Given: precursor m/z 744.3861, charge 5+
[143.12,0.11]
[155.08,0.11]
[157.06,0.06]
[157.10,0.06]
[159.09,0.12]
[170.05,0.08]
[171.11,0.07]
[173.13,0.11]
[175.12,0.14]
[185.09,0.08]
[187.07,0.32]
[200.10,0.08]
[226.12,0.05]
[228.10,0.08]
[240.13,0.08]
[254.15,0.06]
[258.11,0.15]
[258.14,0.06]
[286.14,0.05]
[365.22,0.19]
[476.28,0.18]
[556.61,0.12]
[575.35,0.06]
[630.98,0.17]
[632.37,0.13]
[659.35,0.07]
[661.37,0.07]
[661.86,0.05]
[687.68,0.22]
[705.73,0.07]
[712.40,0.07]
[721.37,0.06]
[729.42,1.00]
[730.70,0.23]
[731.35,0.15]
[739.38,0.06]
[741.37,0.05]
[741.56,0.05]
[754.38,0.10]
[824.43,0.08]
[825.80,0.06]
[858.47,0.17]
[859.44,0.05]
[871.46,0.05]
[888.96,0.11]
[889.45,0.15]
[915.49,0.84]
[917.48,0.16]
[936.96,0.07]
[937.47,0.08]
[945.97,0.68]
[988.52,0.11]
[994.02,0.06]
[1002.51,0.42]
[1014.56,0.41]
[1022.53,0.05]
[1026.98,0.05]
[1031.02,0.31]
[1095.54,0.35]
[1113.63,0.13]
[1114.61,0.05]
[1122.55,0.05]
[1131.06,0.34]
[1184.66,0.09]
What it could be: {"ATKGRILTVEDHYYEGGIGEAVSSAVVGEPGVTVTR": "almost certain, 99%"}
Modified residues: none
Calculated monoisotopic mass: 3716.9010 Da
Share of listed intensity explained: 79%
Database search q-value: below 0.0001
Neutral mass: 3716.894 Da
Identified fragments:
143.12,int. GI-CO
155.08,b2-H2O
157.10,int. VG
171.11,int. GI
175.12,y1
187.07,int. EG
240.13,int. AVS-H2O
254.15,int. PGV
258.11,int. GEA
258.14,int. AVS
286.14,int. VGE
365.22,y7++
476.28,y4
575.35,y5
630.98,b17+++
632.37,y6
687.68,b19+++
712.40,y7-NH3
729.42,y7
730.70,b20+++
754.38,b21+++
824.43,b14++
858.47,y8
888.96,b15++
889.45,b15++ M+1
915.49,y9
936.96,b17-H2O++
937.47,b17-H2O++ M+1
945.97,b17++
1002.51,b18++
1014.56,y10
1031.02,b19++
1095.54,b20++
1113.63,y11
1122.55,b21-NH3++
1131.06,b21++
1184.66,b11

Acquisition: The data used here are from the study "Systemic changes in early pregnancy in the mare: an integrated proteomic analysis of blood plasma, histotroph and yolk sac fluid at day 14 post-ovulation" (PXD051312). This one is from Equus caballus. Enzyme: trypsin. MS2 fragmentation method: HCD.